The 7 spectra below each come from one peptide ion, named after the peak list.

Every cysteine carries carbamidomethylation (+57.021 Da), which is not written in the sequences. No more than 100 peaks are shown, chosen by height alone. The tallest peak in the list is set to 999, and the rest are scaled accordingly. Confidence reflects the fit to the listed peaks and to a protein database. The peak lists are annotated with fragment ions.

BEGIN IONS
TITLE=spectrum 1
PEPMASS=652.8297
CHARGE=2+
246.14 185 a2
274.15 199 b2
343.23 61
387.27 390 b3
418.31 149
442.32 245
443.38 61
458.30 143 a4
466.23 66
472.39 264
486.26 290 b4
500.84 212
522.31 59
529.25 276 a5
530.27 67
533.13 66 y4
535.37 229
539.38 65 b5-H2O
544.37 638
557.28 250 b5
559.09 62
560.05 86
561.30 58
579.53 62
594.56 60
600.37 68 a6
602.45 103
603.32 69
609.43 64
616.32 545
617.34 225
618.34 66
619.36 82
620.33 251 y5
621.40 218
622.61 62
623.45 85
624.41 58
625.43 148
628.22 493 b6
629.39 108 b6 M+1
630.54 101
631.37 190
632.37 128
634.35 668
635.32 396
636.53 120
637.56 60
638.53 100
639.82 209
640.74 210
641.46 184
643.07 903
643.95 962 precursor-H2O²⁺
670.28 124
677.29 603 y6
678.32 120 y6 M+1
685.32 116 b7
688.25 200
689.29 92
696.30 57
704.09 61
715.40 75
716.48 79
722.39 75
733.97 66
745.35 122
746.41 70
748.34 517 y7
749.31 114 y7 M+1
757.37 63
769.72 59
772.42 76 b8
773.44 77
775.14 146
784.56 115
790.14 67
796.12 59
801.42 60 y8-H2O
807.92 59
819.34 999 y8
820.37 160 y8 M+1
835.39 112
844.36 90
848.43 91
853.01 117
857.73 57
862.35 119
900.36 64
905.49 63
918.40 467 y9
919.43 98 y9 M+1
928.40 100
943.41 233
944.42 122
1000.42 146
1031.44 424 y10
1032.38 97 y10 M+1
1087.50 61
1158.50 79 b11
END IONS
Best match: CILVAAGSQEEK
Confidence: firm, 99%
Competing matches: n/a
Modifications: only the fixed ones; Precursor mass error: +0.5 ppm; Cleavages seen: 8 of 11; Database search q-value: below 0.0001; Measured neutral mass: 1303.645 Da

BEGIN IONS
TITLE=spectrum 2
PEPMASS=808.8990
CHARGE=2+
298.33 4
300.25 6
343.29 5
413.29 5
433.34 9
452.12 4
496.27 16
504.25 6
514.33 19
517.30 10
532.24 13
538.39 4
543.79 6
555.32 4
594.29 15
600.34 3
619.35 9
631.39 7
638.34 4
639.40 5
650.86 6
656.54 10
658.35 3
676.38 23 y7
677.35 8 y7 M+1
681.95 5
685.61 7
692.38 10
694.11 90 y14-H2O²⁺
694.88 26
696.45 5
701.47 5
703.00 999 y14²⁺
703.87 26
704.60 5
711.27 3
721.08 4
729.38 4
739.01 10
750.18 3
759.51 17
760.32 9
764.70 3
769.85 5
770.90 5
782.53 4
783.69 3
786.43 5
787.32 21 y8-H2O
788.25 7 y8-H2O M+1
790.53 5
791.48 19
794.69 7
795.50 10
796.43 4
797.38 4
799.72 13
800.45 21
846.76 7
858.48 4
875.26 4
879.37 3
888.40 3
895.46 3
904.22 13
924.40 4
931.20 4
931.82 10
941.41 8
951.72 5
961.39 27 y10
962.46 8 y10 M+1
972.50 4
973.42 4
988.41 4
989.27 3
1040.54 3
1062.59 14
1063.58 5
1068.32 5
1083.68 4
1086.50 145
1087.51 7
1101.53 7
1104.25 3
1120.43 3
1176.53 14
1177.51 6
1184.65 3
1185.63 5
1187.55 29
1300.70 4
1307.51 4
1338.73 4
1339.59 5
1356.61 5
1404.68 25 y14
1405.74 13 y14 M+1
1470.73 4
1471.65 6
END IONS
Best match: VLPMNTGVEGGETANK
Confidence: good, 90%
Competing matches: n/a
Modifications: none; Precursor mass error: -2.5 ppm; Cleavages seen: 3 of 15; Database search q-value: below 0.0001; Measured neutral mass: 1615.783 Da

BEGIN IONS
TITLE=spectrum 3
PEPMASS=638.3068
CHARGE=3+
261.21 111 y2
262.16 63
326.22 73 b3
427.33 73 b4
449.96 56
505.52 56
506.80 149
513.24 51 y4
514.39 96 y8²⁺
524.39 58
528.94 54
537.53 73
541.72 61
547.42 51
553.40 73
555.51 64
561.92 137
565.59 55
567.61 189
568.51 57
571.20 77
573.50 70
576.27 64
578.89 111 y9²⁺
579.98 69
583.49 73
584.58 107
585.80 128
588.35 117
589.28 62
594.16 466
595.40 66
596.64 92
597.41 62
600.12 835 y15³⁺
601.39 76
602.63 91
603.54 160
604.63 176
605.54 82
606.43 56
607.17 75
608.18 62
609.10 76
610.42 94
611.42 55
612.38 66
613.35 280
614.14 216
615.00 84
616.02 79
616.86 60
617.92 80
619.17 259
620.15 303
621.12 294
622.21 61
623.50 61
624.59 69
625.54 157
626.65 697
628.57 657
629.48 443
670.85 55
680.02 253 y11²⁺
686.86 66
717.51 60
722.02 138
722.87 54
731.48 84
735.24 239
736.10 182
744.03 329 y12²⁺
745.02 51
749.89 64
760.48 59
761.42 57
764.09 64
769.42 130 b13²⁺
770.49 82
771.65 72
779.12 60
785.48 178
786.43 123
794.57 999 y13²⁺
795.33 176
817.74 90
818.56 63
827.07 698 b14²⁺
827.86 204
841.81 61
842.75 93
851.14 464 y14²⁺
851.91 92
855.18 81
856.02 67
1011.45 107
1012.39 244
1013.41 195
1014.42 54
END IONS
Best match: DPLTQMAEEKKEHDNK
Confidence: firm, 99%
Competing matches: n/a
Modifications: none; Precursor mass error: -0.6 ppm; Cleavages seen: 10 of 15; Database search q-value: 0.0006; Measured neutral mass: 1911.899 Da

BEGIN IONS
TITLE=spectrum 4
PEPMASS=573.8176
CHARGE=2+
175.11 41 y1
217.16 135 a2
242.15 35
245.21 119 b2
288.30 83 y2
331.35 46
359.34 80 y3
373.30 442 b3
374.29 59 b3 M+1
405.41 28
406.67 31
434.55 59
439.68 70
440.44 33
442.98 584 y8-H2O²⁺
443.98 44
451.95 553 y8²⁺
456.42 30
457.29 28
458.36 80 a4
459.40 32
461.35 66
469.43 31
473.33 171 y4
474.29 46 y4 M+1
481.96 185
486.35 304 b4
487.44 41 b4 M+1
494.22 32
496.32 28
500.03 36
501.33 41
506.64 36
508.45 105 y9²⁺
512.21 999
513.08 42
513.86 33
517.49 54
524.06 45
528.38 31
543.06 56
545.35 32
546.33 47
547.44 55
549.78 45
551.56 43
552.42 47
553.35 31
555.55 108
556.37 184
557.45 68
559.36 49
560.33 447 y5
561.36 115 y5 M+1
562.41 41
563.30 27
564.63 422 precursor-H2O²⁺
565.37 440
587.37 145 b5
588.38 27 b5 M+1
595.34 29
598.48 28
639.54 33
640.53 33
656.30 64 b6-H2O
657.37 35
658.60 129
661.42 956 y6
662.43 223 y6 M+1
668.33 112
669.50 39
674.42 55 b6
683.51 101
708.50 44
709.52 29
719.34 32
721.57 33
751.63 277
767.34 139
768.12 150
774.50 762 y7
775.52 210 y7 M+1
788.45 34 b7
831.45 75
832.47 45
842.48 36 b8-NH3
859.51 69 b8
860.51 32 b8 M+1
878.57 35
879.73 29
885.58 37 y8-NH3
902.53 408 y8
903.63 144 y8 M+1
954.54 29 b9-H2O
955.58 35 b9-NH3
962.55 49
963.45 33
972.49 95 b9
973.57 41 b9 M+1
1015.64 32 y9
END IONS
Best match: MLQITSNALR
Confidence: firm, 99%
Competing matches: n/a
Modifications: none; Precursor mass error: -1.8 ppm; Cleavages seen: 9 of 9; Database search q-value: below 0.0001; Measured neutral mass: 1145.621 Da

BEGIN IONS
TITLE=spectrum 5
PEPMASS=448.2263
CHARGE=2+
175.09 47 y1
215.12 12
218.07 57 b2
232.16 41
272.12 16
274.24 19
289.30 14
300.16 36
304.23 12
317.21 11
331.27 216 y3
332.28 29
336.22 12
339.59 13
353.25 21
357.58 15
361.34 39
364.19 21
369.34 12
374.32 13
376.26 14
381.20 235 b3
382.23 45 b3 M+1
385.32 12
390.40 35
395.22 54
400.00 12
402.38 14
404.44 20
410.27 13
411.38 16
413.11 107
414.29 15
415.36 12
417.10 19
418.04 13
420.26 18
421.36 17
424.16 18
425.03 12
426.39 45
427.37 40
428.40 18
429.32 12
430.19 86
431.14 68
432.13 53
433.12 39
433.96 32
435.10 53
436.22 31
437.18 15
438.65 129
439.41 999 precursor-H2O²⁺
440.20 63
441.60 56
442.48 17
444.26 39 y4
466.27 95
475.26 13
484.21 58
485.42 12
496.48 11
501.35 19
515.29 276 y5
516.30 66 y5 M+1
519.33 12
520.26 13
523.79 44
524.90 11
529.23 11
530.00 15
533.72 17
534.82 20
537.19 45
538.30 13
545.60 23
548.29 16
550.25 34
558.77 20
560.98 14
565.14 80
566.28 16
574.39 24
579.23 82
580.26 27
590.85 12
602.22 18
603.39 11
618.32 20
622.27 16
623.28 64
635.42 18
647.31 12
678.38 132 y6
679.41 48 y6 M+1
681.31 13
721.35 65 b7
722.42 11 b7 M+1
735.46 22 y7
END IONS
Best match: CGYALGVR
Confidence: firm, 99%
Competing matches: n/a
Modifications: only the fixed ones; Precursor mass error: -0.1 ppm; Cleavages seen: 6 of 7; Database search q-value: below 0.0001; Measured neutral mass: 894.438 Da

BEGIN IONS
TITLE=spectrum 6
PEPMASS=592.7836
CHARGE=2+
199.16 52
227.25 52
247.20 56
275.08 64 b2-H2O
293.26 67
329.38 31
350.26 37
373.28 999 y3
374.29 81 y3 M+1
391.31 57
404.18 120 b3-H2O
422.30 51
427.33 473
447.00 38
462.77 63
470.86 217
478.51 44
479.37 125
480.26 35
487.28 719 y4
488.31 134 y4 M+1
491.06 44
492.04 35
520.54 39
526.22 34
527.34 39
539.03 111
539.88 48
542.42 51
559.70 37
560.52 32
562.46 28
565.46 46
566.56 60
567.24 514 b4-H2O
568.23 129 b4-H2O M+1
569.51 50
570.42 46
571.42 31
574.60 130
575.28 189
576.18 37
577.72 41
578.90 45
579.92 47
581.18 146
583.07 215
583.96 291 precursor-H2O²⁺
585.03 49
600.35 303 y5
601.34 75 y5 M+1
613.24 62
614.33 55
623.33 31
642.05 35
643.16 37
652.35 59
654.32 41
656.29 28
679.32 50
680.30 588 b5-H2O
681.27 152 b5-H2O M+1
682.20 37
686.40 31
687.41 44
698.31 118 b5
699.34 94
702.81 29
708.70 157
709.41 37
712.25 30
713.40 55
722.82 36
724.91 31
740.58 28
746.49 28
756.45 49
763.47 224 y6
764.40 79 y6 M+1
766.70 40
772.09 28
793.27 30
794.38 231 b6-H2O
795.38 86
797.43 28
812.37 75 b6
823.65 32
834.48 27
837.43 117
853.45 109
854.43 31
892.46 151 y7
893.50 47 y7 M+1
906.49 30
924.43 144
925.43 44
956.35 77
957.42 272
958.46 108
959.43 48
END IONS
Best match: EYEYLNPTR
Confidence: firm, 99%
Competing matches: n/a
Modifications: none; Precursor mass error: +1.4 ppm; Cleavages seen: 5 of 8; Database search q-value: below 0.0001; Measured neutral mass: 1183.553 Da

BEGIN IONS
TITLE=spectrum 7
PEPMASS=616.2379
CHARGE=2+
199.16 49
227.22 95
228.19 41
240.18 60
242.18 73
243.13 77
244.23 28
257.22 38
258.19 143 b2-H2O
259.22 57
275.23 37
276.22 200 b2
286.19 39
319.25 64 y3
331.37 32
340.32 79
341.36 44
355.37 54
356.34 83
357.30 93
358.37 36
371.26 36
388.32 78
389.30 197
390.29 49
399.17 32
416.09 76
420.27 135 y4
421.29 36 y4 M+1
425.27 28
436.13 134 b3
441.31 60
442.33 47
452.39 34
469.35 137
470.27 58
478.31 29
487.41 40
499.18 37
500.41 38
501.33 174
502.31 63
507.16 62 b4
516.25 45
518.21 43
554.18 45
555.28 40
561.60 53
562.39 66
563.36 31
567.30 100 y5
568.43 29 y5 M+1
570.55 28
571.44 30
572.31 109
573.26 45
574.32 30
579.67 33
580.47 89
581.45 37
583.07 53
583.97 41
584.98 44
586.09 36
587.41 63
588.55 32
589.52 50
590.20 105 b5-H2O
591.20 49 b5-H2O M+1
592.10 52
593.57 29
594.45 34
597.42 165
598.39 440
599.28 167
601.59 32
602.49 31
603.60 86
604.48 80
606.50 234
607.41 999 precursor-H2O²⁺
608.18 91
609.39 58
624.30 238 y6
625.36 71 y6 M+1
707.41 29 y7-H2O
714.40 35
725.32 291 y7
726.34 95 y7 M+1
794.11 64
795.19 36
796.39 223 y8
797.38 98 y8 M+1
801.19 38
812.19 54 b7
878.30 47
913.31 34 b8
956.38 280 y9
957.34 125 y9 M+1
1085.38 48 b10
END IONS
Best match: CDCATGFTGDK
Confidence: firm, 99%
Competing matches: n/a
Modifications: only the fixed ones; Precursor mass error: -2.7 ppm; Cleavages seen: 8 of 10; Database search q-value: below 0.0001; Measured neutral mass: 1230.461 Da

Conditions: The biological material was derived from Magallana gigas. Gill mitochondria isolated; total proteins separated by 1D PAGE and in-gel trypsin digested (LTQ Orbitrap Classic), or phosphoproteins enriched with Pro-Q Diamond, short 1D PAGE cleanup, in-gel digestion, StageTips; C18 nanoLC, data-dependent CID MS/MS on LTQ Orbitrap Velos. The proteins had been digested by trypsin. Low-resolution MS/MS; allow 0.5 m/z on fragment masses.